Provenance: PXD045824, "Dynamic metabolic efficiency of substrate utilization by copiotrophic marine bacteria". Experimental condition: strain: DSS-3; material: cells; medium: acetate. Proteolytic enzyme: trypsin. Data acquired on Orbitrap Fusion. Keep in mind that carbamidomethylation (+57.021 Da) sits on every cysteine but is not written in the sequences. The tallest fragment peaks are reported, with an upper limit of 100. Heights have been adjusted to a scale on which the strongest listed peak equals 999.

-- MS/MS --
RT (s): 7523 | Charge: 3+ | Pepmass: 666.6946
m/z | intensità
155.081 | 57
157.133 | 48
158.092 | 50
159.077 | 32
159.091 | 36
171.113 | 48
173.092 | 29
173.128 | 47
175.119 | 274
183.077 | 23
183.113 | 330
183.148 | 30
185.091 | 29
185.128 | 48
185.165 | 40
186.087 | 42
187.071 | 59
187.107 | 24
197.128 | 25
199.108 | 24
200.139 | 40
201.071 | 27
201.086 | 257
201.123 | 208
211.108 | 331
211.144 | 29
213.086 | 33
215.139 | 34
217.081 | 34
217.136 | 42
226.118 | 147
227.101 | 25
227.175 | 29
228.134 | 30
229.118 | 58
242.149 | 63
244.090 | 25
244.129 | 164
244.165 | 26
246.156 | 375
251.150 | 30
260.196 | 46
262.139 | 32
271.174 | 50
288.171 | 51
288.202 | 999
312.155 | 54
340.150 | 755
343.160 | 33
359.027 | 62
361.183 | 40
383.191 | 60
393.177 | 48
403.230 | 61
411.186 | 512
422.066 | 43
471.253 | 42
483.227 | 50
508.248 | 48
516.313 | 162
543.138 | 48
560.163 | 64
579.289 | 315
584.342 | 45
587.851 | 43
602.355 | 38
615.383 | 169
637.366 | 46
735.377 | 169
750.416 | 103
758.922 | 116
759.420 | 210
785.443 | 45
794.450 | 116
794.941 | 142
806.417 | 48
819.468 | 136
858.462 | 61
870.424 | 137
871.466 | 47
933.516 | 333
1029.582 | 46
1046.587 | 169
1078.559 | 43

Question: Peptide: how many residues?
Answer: Length: 19 residues.

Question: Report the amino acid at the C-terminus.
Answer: Arginine, written R.

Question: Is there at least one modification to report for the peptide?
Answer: Yes. To be listed: cyclisation to pyroglutamate on the N-terminus.

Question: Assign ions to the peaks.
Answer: 158.092 y1-17; 171.113 GI internal; 173.092 EA-28 internal; 175.119 y1; 183.077 EA-18 internal; 183.113 a2; 186.087 AGG internal; 200.139 IN-28 internal; 201.086 EA internal; 201.123 VE-28 internal; 211.108 b2; 228.134 IN internal; 229.118 VE internal; 244.129 DK internal; 271.174 y2-17; 288.202 y2; 312.155 a3; 340.150 b3; 343.160 GGID internal; 383.191 a4; 393.177 b4-18; 403.230 y3; 411.186 b4; 471.253 DKIN internal; 516.313 y4; 587.851 y10^2+; 615.383 y5; 750.416 y14-17^2+; 758.922 y14^2+; 759.420 y14^2+ isotope; 785.443 y15-18^2+; 794.450 y15^2+; 819.468 y7; 933.516 y8; 1029.582 y9-17; 1046.587 y9

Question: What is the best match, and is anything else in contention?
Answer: (-17.03)-QVEAAGGIDKINGFVLDLR 99%

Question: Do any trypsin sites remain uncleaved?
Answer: Count: 1. Location: after K10.

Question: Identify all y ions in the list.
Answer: y1, y2, y3, y4, y5, y7, y8, y9, y10, y14 and y15.